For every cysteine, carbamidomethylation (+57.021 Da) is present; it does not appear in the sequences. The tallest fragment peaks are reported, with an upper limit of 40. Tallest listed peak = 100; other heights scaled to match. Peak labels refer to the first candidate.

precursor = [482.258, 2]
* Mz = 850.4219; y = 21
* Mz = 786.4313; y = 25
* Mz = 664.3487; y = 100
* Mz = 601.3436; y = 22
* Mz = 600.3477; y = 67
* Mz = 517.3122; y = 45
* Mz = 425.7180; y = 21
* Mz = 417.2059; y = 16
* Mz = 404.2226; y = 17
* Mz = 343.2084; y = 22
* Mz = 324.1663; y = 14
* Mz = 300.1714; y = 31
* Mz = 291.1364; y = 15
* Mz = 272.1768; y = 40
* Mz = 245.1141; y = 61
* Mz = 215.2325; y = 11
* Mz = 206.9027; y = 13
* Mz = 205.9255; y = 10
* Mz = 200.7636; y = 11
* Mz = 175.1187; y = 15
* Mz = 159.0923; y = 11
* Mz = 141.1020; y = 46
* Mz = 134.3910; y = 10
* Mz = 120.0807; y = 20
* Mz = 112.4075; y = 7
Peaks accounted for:
m/z 159.0923: imm(W)
m/z 175.1187: y(1)
m/z 272.1768: a(2)
m/z 300.1714: b(2)
m/z 324.1663: y(5)-NH3++
m/z 404.2226: y(3)
m/z 417.2059: y(6)-NH3++
m/z 425.7180: y(6)++
m/z 517.3122: y(4)
m/z 600.3477: y(5)-CH4SO
m/z 664.3487: y(5)
m/z 786.4313: y(6)-CH4SO
m/z 850.4219: y(6)
Proposed peptide: LWM(ox)LQTR 0.99
Modified residues: oxidation on M3; Theoretical neutral mass: 962.5008 Da; Bond coverage: 5 of 6; Protein: Pyruvate, phosphate dikinase (ppdK, A0A0D8FS54); Residues: 332-338; Neutral mass: 962.501 Da; Residues whose order the peaks leave open: Q5-T6

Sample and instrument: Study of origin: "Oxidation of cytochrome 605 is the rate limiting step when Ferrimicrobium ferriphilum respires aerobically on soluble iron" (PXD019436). Taxon: Ferrimicrobium acidiphilum DSM 19497. Experimental condition: strain: DSM 19497; material: cells. The digestion used trypsin. These are HCD spectra acquired on Orbitrap Fusion.